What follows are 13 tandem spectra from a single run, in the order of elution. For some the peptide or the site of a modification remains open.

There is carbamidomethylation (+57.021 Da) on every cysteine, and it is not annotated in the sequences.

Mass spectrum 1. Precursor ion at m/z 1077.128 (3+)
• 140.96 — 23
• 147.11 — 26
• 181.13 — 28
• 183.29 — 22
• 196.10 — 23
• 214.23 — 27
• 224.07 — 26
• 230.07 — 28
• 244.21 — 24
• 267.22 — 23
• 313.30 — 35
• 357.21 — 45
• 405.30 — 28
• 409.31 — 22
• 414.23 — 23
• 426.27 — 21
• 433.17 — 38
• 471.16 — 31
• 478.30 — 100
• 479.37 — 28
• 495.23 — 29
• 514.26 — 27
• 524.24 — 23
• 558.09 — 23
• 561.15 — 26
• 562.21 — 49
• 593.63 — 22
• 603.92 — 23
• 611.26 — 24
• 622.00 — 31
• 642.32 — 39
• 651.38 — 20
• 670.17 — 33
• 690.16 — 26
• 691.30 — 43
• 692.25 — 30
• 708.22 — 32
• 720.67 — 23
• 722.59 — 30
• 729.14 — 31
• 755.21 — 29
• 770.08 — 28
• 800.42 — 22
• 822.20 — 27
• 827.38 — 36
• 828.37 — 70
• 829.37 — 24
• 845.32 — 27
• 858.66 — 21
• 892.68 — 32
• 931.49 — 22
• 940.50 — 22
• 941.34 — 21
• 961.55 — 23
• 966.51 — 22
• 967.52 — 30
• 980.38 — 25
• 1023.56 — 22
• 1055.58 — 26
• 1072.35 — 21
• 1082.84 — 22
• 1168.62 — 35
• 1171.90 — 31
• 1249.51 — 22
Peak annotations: 147.11 = y1 +K | 357.21 = y3 +PL | 524.24 = y4 +S[Phospho] | 611.26 = y5 +S | 967.52 = y8 +NIE | 1168.62 = y10 +SN | 313.30 = b3 +QLA | 708.22 = b6 +HEE | 845.32 = b7 +H | 651.38 = b11(2+) | 426.27 = y4-98 | 827.38 = b7-18 | 940.50 = b8-18 | 1055.58 = b9-17 | 214.23 = a2
Rank 1: QLAHEEHINNDGDNDDENSNNIESS[Phospho]PLK isolated at M+1 (probable)
Modifications: phosphorylation on S25 | Matched intensity: 23% | Backbone bonds with an ion: 10 of 27 | Source protein: DASH complex subunit ASK1 (ASK1, P35734) | Protein's organism: Saccharomyces cerevisiae

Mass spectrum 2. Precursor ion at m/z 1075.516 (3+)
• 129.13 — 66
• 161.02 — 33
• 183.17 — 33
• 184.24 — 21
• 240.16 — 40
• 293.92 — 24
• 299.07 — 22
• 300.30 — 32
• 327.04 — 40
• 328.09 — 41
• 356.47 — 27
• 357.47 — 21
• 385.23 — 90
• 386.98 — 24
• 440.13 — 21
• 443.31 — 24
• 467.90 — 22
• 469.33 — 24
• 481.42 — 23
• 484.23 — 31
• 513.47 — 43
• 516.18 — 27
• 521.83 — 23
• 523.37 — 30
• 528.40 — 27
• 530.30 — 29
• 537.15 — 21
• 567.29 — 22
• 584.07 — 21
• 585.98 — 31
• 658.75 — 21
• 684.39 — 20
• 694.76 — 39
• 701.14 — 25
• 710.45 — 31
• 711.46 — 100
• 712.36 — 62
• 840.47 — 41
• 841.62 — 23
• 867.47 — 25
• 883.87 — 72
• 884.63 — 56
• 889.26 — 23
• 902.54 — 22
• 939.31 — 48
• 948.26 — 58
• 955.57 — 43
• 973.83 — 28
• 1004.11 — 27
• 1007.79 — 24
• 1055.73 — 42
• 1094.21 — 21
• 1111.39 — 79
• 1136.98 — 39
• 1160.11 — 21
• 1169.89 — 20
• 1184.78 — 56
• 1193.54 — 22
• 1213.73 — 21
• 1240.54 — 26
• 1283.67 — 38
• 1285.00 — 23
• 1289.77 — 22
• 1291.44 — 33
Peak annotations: 385.23 = y3 +PIR | 513.47 = y4 +K | 711.46 = y6 +PT | 356.47 = y6(2+) | 840.47 = y7 +E | 1055.73 = y9 +TN | 528.40 = y9(2+) | 1184.78 = y10 +E | 1283.67 = y11 +V | 883.87 = y16(2+) | 948.26 = y17(2+) +K | 161.02 = a2 | 841.62 = y7+i
Rank 1: TSNSDGSSTS[Phospho]PVEKPITGDVETNEPTKPIR isolated at M+1 (outside chance); or TS[Phospho]NSDGSSTSPVEKPITGDVETNEPTKPIR isolated at M+1 (outside chance); or TSNS[Phospho]DGSSTSPVEKPITGDVETNEPTKPIR isolated at M+1 (outside chance); or T[Phospho]SNSDGSSTSPVEKPITGDVETNEPTKPIR isolated at M+1 (outside chance)

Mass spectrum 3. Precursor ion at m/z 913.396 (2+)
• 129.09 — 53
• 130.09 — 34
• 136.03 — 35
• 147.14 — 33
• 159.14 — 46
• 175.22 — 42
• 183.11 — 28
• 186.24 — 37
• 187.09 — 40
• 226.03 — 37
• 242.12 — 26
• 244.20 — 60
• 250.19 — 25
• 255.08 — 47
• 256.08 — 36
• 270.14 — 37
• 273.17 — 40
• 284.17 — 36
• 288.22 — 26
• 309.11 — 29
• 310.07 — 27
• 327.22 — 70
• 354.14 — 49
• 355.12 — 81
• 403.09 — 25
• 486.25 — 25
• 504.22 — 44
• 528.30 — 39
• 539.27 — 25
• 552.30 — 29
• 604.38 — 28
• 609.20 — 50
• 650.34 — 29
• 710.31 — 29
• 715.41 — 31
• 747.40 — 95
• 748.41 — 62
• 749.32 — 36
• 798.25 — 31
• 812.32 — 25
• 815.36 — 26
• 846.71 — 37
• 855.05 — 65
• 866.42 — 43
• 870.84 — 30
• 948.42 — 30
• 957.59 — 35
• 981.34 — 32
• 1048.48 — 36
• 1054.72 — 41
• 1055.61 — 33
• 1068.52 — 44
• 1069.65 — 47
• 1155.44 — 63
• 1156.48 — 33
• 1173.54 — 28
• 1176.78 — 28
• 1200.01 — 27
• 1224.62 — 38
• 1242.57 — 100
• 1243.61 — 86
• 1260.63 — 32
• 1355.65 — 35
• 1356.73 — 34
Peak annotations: 175.22 = y1 +R | 552.30 = y4 +FTE | 609.20 = y5 +G | 710.31 = y6 +T | 186.24 = b2 +QG | 273.17 = b3 +S | 948.42 = b10 | 866.42 = y8-98 | 981.34 = y9-98 | 1068.52 = y10-98 | 1155.44 = y11-98 | 1242.57 = y12-98 | 1355.65 = y13-98 | 255.08 = b3-18 | 354.14 = b4-18 | 355.12 = b4-17 | 1156.48 = y11-98+i | 1243.61 = y12-98+i | 1356.73 = y13-98+i
Rank 1: QGSVISSSDSS[Phospho]TGFTER isolated at M+1 (favoured); or QGSVISSSDS[Phospho]STGFTER isolated at M+1 (outside chance)
Source protein: Guanine nucleotide-binding protein subunit beta 1 (GPB1, Q08886) | Protein's organism: Saccharomyces cerevisiae

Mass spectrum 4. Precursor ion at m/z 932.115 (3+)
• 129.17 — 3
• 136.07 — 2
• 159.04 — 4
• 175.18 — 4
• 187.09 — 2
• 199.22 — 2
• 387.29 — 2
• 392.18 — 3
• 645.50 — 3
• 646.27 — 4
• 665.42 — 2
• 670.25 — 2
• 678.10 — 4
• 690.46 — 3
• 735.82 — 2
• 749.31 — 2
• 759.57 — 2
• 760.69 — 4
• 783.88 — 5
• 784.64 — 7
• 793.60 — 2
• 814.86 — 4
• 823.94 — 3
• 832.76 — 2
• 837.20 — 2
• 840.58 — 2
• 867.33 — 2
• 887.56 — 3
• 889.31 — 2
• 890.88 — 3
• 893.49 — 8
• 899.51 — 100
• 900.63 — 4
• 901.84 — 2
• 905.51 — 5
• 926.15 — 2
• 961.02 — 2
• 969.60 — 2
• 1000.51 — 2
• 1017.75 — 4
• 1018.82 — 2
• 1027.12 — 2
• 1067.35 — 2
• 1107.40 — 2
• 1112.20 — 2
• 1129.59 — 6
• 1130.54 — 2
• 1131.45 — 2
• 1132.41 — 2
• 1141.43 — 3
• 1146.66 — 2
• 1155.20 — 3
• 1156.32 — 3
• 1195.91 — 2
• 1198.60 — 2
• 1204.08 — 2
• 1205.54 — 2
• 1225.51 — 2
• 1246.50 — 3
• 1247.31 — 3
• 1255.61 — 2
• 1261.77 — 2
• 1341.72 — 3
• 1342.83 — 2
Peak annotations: 175.18 = y1 +R | 387.29 = y3 +VL | 887.56 = y7 | 1000.51 = y8 +L | 1129.59 = y9 +E | 1341.72 = y11 +PD | 187.09 = b2 +SV | 1204.08 = b20(2+) | 1198.60 = b11-98 | 678.10 = b12-98(2+) | 969.60 = b17-98(2+) | 1155.20 = b20-98(2+) | 899.51 = precursor-98(3+) | 1130.54 = y9+i | 1342.83 = y11+i
Rank 1: SVT[Phospho]EEVDRVNSRPDELENQEVLR isolated at M+1 (favoured); or S[Phospho]VTEEVDRVNSRPDELENQEVLR isolated at M+1 (outside chance); or SVTEEVDRVNS[Phospho]RPDELENQEVLR isolated at M+1 (outside chance)
Source protein: Phospholipase D1 (SPO14, P36126) | Protein's organism: Saccharomyces cerevisiae

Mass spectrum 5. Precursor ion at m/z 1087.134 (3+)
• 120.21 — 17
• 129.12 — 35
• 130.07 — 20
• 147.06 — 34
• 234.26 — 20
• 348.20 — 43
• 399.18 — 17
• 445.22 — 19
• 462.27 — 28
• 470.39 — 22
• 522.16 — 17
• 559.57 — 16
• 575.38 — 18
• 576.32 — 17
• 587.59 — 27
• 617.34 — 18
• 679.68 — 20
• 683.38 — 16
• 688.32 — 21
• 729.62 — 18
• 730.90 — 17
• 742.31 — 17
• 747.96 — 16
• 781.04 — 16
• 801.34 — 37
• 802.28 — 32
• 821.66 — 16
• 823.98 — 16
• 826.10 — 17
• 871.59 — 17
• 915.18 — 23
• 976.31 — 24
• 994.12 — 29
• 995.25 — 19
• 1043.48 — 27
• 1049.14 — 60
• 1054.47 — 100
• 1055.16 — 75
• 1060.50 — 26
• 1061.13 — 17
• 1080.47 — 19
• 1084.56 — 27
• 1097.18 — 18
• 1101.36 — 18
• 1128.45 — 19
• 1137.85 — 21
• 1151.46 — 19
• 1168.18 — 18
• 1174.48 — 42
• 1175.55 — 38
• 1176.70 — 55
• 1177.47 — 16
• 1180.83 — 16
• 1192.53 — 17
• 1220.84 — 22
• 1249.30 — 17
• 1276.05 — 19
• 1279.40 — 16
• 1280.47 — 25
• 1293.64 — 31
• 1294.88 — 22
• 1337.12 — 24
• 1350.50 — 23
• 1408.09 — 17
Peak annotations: 147.06 = y1 +K | 234.26 = y2 +S | 348.20 = y3 +N | 462.27 = y4 +N | 575.38 = y5 +I | 1151.46 = y10 | 994.12 = y17(2+) | 1180.83 = y20(2+) +EED | 399.18 = b3 +RIE | 470.39 = b4 +A | 617.34 = b5 +F | 1168.18 = b19(2+) | 445.22 = y4-17 | 801.34 = b7-98 | 1174.48 = b10-98 | 1176.70 = b20-98(2+) | 1293.64 = b22-98(2+) | 1350.50 = b23-98(2+) | 129.12 = a1 or y1-18 | 1054.47 = precursor-98(3+) | 120.21 = imm(F) | 1175.55 = b10-98+i
Rank 1: RIEAFS[Phospho]DEEDFNETDNDRADSFINNSK isolated at M+1 (probable)
Modifications: phosphorylation on S6 | Matched intensity: 42% | Backbone bonds with an ion: 12 of 26 | Source protein: Topoisomerase 1-associated factor 2 (TOF2, Q02208) | Protein's organism: Saccharomyces cerevisiae

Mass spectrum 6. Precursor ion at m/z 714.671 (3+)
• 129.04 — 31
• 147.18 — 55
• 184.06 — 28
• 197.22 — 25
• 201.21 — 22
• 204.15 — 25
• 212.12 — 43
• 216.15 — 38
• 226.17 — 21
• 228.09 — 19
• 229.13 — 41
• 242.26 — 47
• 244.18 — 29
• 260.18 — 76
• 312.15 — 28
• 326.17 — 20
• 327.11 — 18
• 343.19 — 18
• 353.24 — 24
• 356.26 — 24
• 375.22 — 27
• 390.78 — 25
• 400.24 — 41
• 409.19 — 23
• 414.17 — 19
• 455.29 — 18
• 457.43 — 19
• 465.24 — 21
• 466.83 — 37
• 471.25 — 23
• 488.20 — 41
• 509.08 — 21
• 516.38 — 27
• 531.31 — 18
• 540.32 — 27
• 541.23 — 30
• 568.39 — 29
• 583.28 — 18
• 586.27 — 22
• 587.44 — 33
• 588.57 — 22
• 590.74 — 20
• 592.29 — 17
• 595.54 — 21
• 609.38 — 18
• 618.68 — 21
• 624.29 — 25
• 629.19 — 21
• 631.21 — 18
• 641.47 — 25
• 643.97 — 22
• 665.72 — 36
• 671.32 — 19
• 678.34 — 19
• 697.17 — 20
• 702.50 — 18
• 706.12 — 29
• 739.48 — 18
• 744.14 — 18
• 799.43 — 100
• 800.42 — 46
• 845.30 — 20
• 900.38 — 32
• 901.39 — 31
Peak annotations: 147.18 = y1 +K | 260.18 = y2 +L | 375.22 = y3 +D | 488.20 = y4 +I | 587.44 = y5 +V | 702.50 = y6 +D | 799.43 = y7 +P | 400.24 = y7(2+) | 229.13 = b2 +NN | 343.19 = b3 +N | 531.31 = b5 +TS | 129.04 = y1-18 | 242.26 = y2-18 | 471.25 = y4-17 | 326.17 = b3-17 | 671.32 = b13-98(2+) | 900.38 = y8 or y16(2+) | 800.42 = y7+i
Rank 1: NNNTSQIS[Phospho]STNTPDVIDLK isolated at M+1 (outside chance); or NNNTSQISS[Phospho]TNTPDVIDLK isolated at M+1 (outside chance); or NNNTS[Phospho]QISSTNTPDVIDLK isolated at M+1 (outside chance); or NNNTSQISST[Phospho]NTPDVIDLK isolated at M+1 (outside chance)
Source protein: Actin-like protein ARP8 (ARP8, Q12386) | Protein's organism: Saccharomyces cerevisiae

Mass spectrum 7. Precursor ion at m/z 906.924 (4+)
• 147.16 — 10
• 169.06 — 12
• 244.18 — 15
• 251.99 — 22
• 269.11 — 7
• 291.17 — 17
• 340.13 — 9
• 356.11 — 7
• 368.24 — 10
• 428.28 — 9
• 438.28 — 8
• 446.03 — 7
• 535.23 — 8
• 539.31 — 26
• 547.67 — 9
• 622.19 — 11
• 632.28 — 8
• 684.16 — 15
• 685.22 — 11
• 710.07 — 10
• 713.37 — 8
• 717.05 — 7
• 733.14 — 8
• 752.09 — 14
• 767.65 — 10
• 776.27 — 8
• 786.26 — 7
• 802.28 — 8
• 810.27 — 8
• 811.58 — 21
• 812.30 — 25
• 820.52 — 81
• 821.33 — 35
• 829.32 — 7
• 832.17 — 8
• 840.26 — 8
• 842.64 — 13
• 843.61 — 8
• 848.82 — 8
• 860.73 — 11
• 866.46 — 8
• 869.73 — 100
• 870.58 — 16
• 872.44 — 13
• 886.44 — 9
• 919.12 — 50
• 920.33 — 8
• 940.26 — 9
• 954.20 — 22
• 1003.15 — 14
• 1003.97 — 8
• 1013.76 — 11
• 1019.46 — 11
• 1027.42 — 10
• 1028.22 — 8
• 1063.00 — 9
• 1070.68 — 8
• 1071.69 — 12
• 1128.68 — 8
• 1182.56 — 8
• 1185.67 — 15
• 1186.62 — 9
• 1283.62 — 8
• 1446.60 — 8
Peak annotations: 147.16 = y1 +K | 291.17 = y3 +GS | 438.28 = y4 +F | 539.31 = y5 +T | 866.46 = y8 +NNV | 1013.76 = y9 +F | 1070.68 = y10 +G | 1185.67 = y11 +N[Deamidated] | 244.18 = b2 +RS | 733.14 = b13(2+) | 776.27 = b14(2+) +S | 919.12 = b17(2+) +ADV | 1003.15 = b19(2+) +PA | 340.13 = b3-18 | 1446.60 = b13-18 | 684.16 = b13-98(2+) | 820.52 = b16-98(2+) | 954.20 = b19-98(2+) | 1027.42 = b20-98(2+) | 812.30 = b8-98 or b15(2+) | 869.73 = b16(2+) or b17-98(2+) | 1186.62 = y11+i
Rank 1: RSNGQS[Phospho]LSPVRSDSADVPAFSNSN[Deamidated]GFNNVTFGSK (uncertain); or RSN[Deamidated]GQS[Phospho]LSPVRSDSADVPAFSNSNGFNNVTFGSK (outside chance); or RSNGQS[Phospho]LSPVRSDSADVPAFSN[Deamidated]SNGFNNVTFGSK (outside chance)

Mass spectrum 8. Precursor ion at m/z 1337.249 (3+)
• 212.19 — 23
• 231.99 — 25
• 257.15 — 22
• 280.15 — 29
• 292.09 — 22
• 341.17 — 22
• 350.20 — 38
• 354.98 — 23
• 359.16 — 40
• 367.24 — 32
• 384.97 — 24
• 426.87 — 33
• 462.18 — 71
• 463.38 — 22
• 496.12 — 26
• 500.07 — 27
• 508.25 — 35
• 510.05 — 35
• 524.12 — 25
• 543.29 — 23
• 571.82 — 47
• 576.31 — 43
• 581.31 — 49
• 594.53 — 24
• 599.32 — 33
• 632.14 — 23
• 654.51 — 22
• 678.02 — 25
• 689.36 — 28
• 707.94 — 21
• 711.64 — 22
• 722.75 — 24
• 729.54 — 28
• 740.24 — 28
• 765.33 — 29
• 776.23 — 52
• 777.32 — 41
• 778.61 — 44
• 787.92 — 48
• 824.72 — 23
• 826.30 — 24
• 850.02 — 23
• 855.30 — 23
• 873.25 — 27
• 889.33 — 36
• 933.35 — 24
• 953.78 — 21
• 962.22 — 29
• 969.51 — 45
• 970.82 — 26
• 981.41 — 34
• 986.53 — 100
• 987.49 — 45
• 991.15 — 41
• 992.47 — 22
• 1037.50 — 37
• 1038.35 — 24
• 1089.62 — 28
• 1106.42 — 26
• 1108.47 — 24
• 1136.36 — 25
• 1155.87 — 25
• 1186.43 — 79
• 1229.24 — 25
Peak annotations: 462.18 = y4 | 576.31 = y5 +N | 689.36 = y6 +L | 776.23 = y7 +S | 889.33 = y8 +L | 986.53 = y9 +P | 729.54 = y13(2+) | 367.24 = b4-98 | 496.12 = b10-98(2+) | 1106.42 = b11-98 | 1186.43 = b11-18 | 463.38 = y4+i | 987.49 = y9+i
Rank 1: S[Phospho]PSIHGTSLEDPDGDTEMTDGGAGSGLNEDPLSLNNNSK isolated at M+1 (favoured); or SPSIHGTS[Phospho]LEDPDGDTEMTDGGAGSGLNEDPLSLNNNSK isolated at M+1 (outside chance); or SPS[Phospho]IHGTSLEDPDGDTEMTDGGAGSGLNEDPLSLNNNSK isolated at M+1 (outside chance); or SPSIHGT[Phospho]SLEDPDGDTEMTDGGAGSGLNEDPLSLNNNSK isolated at M+1 (outside chance)
Source protein: WD repeat-containing protein YPL247C (YPL247C, Q12523) | Protein's organism: Saccharomyces cerevisiae

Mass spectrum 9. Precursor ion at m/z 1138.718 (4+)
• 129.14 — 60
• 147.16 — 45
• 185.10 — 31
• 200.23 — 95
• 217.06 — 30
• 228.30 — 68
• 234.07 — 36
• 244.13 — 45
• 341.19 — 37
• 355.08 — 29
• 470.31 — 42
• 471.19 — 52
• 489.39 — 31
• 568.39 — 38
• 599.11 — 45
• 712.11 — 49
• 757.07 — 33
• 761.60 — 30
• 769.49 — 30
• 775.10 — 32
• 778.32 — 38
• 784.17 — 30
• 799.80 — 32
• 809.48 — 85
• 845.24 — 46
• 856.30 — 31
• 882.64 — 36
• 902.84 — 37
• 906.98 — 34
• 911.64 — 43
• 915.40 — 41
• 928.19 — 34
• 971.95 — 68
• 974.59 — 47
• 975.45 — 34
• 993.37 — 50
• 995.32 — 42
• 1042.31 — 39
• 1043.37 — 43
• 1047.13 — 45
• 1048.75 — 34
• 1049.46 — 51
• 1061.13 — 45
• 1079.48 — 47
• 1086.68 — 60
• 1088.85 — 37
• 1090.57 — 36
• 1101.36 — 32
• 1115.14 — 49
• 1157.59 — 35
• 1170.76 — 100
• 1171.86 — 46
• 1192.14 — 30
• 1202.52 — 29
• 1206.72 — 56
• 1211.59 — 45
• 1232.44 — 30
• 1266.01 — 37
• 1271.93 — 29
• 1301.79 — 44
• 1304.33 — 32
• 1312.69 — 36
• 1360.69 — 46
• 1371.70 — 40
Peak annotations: 147.16 = y1 +K | 234.07 = y2 +S | 1042.31 = y9 | 1157.59 = y10 +D | 1304.33 = y11 +F | 341.19 = b3 +NIL | 1312.69 = b11 | 1232.44 = b20(2+) | 129.14 = y1-18 | 200.23 = a2 | 228.30 = b2 or b4(2+)
Rank 1: NILNEIKEEDNIDEDEYEEEGEGEES[Phospho]DFDEYKDASDSK isolated at M+1 (uncertain); or NILNEIKEEDNIDEDEY[Phospho]EEEGEGEESDFDEYKDASDSK isolated at M+1 (outside chance); or NILNEIKEEDNIDEDEYEEEGEGEESDFDEYKDAS[Phospho]DSK isolated at M+1 (outside chance)
Source protein: PX domain-containing protein LEC1 (LEC1, Q06839) | Protein's organism: Saccharomyces cerevisiae

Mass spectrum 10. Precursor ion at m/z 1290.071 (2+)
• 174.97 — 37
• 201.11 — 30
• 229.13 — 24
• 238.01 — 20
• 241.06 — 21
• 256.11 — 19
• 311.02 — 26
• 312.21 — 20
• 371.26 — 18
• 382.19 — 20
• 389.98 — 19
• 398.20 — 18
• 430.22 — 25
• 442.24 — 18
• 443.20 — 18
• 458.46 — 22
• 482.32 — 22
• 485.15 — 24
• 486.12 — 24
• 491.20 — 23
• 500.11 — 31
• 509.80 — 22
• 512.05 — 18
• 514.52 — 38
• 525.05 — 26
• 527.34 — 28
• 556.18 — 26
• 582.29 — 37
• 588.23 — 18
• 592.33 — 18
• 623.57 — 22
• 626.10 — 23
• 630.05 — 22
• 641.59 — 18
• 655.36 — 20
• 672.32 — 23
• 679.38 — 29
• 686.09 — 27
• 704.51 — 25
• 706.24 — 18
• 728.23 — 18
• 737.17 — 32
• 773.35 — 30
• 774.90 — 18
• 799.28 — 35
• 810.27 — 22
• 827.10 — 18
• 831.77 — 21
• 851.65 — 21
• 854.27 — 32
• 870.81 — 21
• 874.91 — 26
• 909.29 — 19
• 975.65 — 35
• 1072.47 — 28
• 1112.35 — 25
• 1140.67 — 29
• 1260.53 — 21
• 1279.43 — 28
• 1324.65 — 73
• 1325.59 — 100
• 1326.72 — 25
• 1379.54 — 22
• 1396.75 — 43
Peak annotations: 174.97 = y1 +R | 491.20 = y4 +SND | 592.33 = y5 +T | 679.38 = y6 +S | 1325.59 = y12 | 1396.75 = y13 +A | 485.15 = b4 | 556.18 = b5 +A | 1112.35 = b11 | 1379.54 = y13-17 | 256.11 = b3-98 | 773.35 = b8-98 | 1326.72 = y12+i
Rank 1: S[Phospho]VSMADLSVAAAAPN[Deamidated]GEFTSTSNDR (outside chance); or S[Phospho]VSMADLSVAAAAPNGEFTSTSNDR isolated at M+1 (outside chance); or SVS[Phospho]MADLSVAAAAPNGEFTSTSNDR isolated at M+1 (outside chance)
Source protein: Adenylate cyclase (CYR1, P08678) | Protein's organism: Saccharomyces cerevisiae

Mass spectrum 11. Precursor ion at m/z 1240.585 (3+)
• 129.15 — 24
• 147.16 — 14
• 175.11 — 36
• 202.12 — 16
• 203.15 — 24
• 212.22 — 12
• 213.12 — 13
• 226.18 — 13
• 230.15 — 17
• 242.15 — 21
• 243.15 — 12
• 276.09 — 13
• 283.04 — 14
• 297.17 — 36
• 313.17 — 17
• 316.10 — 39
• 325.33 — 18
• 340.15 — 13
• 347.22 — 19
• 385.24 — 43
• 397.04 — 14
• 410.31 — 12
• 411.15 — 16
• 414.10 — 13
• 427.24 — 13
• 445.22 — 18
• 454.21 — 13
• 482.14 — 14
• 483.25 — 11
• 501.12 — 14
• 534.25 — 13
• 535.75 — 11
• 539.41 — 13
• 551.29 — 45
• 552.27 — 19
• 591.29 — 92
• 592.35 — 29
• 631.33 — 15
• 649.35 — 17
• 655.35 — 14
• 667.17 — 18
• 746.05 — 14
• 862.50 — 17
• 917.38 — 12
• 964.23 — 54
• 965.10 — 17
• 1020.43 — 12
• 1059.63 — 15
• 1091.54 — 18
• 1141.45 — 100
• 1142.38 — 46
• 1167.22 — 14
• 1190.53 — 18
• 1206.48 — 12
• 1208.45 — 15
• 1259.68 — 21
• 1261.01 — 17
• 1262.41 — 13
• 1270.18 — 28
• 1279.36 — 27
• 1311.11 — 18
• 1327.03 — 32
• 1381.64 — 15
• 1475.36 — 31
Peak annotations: 147.16 = y1 +K | 276.09 = y2 +E | 347.22 = y3 +A | 591.29 = y5 +PF | 1020.43 = y9 | 1091.54 = y10 +A | 631.33 = b6 | 316.10 = b6(2+) | 1279.36 = b23(2+) | 129.15 = y1-18 | 501.12 = b5-17 | 1270.18 = b23-18(2+) | 1059.63 = y21-98(2+) or a10 | 592.35 = y5+i
Rank 1: TSNSKIDDLLDWDGPKS[Phospho]DTDTTAAAQTSLPFAEK isolated at M+1 (outside chance); or TSNSKIDDLLDWDGPKSDTDTT[Phospho]AAAQTSLPFAEK isolated at M+1 (outside chance); or TSNSKIDDLLDWDGPKSDTDT[Phospho]TAAAQTSLPFAEK isolated at M+1 (outside chance); or TSNSKIDDLLDWDGPKSDT[Phospho]DTTAAAQTSLPFAEK isolated at M+1 (outside chance)

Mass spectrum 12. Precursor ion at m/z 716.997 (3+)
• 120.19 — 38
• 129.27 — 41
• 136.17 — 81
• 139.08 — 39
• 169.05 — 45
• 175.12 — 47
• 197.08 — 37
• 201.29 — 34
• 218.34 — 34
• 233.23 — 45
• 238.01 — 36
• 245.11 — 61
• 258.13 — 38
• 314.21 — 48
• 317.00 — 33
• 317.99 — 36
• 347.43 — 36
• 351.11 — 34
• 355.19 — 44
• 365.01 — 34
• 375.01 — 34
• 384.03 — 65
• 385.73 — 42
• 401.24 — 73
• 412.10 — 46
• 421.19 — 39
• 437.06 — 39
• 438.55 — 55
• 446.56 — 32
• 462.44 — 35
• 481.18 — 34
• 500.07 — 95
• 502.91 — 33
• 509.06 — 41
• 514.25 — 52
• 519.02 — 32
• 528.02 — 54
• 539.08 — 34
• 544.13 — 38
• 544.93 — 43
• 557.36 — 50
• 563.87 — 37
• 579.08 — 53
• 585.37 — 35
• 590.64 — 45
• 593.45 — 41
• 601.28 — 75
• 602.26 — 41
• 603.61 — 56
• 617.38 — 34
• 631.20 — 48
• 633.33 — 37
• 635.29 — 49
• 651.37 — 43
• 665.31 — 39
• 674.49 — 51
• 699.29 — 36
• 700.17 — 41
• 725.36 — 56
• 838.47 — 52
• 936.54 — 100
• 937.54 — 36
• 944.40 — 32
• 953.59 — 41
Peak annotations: 175.12 = y1 +R | 401.24 = y3 +PE | 514.25 = y4 +L | 601.28 = y5 +S | 936.54 = y8 +GYD | 635.29 = b12(2+) | 725.36 = b8-98 or b14-98(2+) | 120.19 = imm(F) | 136.17 = imm(Y) | 937.54 = y8+i
Rank 1: S[Phospho]PAISSAELFEGYDSLPER isolated at M+1 (probable)
Modifications: phosphorylation on S1 | Matched intensity: 21% | Backbone bonds with an ion: 6 of 18 | Source protein: Protein SKG3 (SKG3, Q06315) | Protein's organism: Saccharomyces cerevisiae

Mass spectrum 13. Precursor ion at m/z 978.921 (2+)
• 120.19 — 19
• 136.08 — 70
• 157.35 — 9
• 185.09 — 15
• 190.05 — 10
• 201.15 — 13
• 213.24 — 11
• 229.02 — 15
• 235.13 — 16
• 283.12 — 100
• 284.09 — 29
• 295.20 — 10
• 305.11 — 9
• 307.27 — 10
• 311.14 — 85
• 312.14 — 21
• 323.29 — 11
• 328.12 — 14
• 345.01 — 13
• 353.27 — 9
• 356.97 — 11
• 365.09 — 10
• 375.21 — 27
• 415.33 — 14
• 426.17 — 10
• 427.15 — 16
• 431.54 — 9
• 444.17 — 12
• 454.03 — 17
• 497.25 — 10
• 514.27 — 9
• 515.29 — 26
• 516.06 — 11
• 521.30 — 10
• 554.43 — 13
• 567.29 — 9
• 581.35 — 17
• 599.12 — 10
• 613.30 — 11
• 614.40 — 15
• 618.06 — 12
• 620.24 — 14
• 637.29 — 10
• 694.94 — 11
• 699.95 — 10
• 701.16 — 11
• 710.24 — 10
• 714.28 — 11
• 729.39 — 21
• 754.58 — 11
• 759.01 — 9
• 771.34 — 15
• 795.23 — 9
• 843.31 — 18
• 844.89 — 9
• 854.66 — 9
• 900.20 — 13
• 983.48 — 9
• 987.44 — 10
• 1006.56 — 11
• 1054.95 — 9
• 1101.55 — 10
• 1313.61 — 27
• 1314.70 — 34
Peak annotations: 375.21 = y3 +PMK | 613.30 = y5 +AS[Phospho] | 514.27 = y9(2+) | 1314.70 = y12 +DDG | 311.14 = b2 +YF | 444.17 = y4-98 | 515.29 = y5-98 | 1101.55 = y11-98 | 1313.61 = y13-98 | 283.12 = a2 | 614.40 = y6-98 or a5 | 729.39 = y7-98 or a6 | 120.19 = imm(F)
Rank 1: YFFSPDDGSIDVAS[Phospho]PMK isolated at M+1 (secure)
Modifications: phosphorylation on S14 | Matched intensity: 37% | Backbone bonds with an ion: 5 of 16 | Source protein: Guanine nucleotide exchange factor LTE1 (LTE1, P07866) | Protein's organism: Saccharomyces cerevisiae

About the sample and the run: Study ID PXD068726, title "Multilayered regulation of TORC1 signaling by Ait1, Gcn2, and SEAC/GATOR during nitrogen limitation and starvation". The sample was sourced from Saccharomyces cerevisiae. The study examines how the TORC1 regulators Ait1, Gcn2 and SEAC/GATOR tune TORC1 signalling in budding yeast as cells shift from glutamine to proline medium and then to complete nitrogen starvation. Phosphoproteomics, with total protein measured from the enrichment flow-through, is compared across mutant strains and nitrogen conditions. Protease: trypsin. Source instrument: Orbitrap Fusion Lumos. Fragment tolerance: 0.5 m/z.